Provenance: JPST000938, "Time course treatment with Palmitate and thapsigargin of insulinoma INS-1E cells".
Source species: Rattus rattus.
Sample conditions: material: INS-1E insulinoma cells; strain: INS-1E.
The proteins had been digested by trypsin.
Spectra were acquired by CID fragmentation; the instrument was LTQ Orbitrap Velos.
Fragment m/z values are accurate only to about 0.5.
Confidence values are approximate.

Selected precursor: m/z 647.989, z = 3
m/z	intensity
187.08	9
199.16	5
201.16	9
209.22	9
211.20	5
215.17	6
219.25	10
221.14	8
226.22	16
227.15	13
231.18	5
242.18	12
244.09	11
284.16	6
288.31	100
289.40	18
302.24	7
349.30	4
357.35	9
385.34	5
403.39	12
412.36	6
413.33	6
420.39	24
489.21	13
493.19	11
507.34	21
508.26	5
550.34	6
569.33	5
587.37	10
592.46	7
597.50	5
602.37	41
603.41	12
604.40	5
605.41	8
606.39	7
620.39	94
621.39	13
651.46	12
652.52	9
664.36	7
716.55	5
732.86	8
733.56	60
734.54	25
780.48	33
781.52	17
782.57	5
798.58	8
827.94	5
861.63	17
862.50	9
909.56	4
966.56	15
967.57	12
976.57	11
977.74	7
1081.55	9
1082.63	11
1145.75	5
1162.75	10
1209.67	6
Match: (+304.21)-DSLLQDGE(-18.01)FTM(+15.99)DLR - very low, 35%; else (+304.21)-DSLLQD(-18.01)GEFTM(+15.99)DLR - very low, 25%; else (+304.21)-DSLLQDGEFT(-18.01)M(+15.99)DLR - very low, 20%
Localization is not certain.
Source protein: Profilin-1 (Pfn1, P62963)
Annotated peaks under the best match:
288.31 → y2
403.39 → y3
550.34 → y4
651.46 → y5
798.58 → y6
909.56 → y7
966.56 → y8
1081.55 → y9
1209.67 → y10
605.41 → y10(2+)
420.39 → b1
507.34 → b2
620.39 → b3
733.56 → b4
861.63 → b5
976.57 → b6
827.94 → b12(2+)
385.34 → y3-H2O
780.48 → y6-H2O
602.37 → b3-H2O
592.46 → a3
508.26 → b2+i
603.41 → b3-H2O+i
621.39 → b3+i
734.54 → b4+i
781.52 → y6-H2O+i
862.50 → b5+i
977.74 → b6+i